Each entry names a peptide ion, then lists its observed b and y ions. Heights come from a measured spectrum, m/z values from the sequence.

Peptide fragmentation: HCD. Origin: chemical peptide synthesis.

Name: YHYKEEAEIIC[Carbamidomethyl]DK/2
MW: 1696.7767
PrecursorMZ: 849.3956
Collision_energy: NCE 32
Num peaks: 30
147.11 8 y1
262.14 11 y2
301.13 100 b2
422.17 37 y3
464.19 32 b3
525.73 4 b8^2
535.25 17 y4
582.27 4 b9^2
592.29 3 b4
617.80 1 y10^2
638.81 1 b10^2
648.34 9 y5
699.33 4 y11^2
718.83 1 b11^2
721.33 3 b5
767.86 18 y12^2
776.34 1 b12^2
777.38 5 y6
848.42 8 y7
850.37 3 b6
921.41 4 b7
977.46 10 y8
1050.45 9 b8
1106.50 16 y9
1163.54 11 b9
1234.60 20 y10
1276.62 7 b10
1397.66 31 y11
1436.65 2 b11
1551.68 1 b12

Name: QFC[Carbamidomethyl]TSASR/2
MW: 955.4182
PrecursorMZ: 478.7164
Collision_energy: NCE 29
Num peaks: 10
175.12 24 y1
262.15 13 y2
276.13 12 b2
333.19 18 y3
341.15 15 y6^2
420.22 80 y4
436.16 7 b3
521.27 70 y5
681.30 100 y6
828.37 15 y7

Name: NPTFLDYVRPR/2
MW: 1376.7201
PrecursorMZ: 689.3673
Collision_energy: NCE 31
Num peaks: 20
175.12 22 y1
212.10 50 b2
272.17 47 y2
313.15 18 b3
345.71 47 y5^2
403.22 9 y6^2
428.27 11 y3
460.22 11 b4
527.34 4 y4
533.30 24 y8^2
573.30 6 b5
583.82 59 y9^2
632.35 100 y10^2
688.33 30 b6
690.40 94 y5
805.43 37 y6
918.52 37 y7
1065.58 41 y8
1106.56 19 b9
1203.62 5 b10

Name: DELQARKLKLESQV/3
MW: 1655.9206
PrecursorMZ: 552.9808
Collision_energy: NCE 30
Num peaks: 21
118.09 40 y1
245.08 84 b2
246.14 4 y2
333.18 3 y3
358.16 11 b3
462.22 1 y4
477.77 3 b8^2
486.22 2 b4
541.82 5 b9^2
586.36 12 y10^2
598.36 8 b10^2
650.39 26 y11^2
662.88 30 b11^2
703.40 4 y6
706.40 45 b12^2
706.93 88 y12^2
770.43 100 b13^2
816.48 2 y7
841.45 3 b7
954.54 3 b8
1082.63 2 b9

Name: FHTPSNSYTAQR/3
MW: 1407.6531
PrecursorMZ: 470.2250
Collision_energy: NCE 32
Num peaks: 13
175.12 13 y1
238.13 4 y4^2
285.13 32 b2
303.18 13 y2
319.67 1 y5^2
374.21 36 y3
386.18 32 b3
475.26 100 y4
570.27 4 b5
638.33 24 y5
684.31 7 b6
725.36 9 y6
771.34 10 b7

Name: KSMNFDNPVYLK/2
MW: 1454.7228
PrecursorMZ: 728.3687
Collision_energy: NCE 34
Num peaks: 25
147.11 40 y1
216.13 6 b2
260.20 39 y2
347.17 7 b3
362.16 2 b6^2
419.18 12 b7^2
423.26 43 y3
461.22 4 b4
467.71 7 b8^2
517.24 2 b9^2
522.33 3 y4
608.29 6 b5
619.38 36 y5
723.31 16 b6
733.42 16 y6
837.36 100 b7
848.45 13 y7
934.41 4 b8
995.52 16 y8
1033.48 32 b9
1109.56 16 y9
1196.54 15 b10
1240.60 12 y10
1309.62 6 b11
1327.64 22 y11

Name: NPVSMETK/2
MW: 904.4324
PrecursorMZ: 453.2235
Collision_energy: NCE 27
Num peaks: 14
147.11 13 y1
212.10 13 b2
248.16 44 y2
311.17 17 b3
347.68 2 y6^2
377.20 29 y3
396.20 100 y7^2
398.20 3 b4
508.24 30 y4
595.28 92 y5
658.29 3 b6
694.34 46 y6
759.33 1 b7
791.40 10 y7

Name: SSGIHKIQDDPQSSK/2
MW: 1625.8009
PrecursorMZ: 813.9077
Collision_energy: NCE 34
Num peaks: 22
147.11 3 y1
232.09 4 b3
234.14 9 y2
321.18 20 y3
482.24 24 b5
546.29 100 y5
573.29 3 y10^2
610.33 29 b6
641.82 24 y11^2
661.32 17 y6
697.34 4 b13^2
723.41 18 b7
726.88 3 y13^2
776.34 2 y7
851.47 4 b8
904.40 15 y8
966.50 13 b9
1017.48 27 y9
1081.53 56 b10
1145.58 21 y10
1282.64 9 y11
1306.64 3 b12